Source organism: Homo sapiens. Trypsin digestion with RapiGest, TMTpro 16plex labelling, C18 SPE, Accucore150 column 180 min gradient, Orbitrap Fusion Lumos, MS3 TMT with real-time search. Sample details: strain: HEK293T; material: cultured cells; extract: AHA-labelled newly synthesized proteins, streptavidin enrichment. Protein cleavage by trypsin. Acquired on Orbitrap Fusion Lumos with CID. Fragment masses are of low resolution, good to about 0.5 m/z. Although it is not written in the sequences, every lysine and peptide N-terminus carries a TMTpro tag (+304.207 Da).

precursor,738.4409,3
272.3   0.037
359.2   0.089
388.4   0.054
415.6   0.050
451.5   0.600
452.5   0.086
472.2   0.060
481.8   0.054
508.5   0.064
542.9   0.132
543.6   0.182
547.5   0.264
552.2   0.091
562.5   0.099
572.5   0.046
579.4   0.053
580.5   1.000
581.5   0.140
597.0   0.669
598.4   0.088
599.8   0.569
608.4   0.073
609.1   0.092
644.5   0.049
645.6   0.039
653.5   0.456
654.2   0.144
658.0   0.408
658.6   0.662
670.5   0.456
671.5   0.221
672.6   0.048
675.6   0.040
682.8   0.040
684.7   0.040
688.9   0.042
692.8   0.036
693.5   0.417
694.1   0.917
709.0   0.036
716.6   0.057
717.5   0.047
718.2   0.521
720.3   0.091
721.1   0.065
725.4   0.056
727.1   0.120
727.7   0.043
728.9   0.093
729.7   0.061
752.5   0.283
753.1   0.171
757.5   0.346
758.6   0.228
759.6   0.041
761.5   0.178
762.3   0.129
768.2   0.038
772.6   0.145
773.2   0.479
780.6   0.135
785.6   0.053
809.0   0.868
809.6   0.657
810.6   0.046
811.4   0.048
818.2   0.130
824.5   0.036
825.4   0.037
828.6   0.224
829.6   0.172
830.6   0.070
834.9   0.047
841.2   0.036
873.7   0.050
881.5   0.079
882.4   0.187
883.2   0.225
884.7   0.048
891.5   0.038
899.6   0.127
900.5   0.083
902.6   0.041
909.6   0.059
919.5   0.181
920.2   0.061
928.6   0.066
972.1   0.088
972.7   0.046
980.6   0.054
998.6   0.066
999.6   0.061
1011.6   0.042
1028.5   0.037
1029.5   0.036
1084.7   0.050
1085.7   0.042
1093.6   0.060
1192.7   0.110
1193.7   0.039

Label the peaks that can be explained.
272.3 (y2 +PR), 359.2 (y3 +S), 472.2 (y4 +L), 670.5 (y6 +PT), 757.5 (y7 +S), 828.6 (y8 +A), 899.6 (y9 +A), 998.6 (y10 +V), 599.8 (y12 2+ +SL), 785.6 (y15 2+ +EEL), 644.5 (b3 +III), 902.6 (b5 +EE), 658.0 (b9 2+), 693.5 (b10 2+ +A), 728.9 (b11 2+ +A), 772.6 (b12 2+ +S), 547.5 (y11-H2O 2+), 884.7 (b5-H2O), 1084.7 (b7-H2O), 720.3 (b11-H2O 2+), 671.5 (y6 M+1), 900.5 (y9 M+1), 1085.7 (b7-H2O M+1)

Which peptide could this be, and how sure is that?
1. IIIEELSLVAASPTLSPR: 99%

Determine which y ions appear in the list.
y2, y3, y4, y6, y7, y8, y9, y10, y12 and y15.

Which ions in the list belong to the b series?
b3, b5, b9, b10, b11 and b12.

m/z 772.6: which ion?
The signal at m/z 772.6 is annotated b12 2+: the first 12 residues (IIIEELSLVAAS), charge 2+.

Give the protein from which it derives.
Serine/threonine-protein kinase N2 (PKN2, Q16513), residues 291 to 308.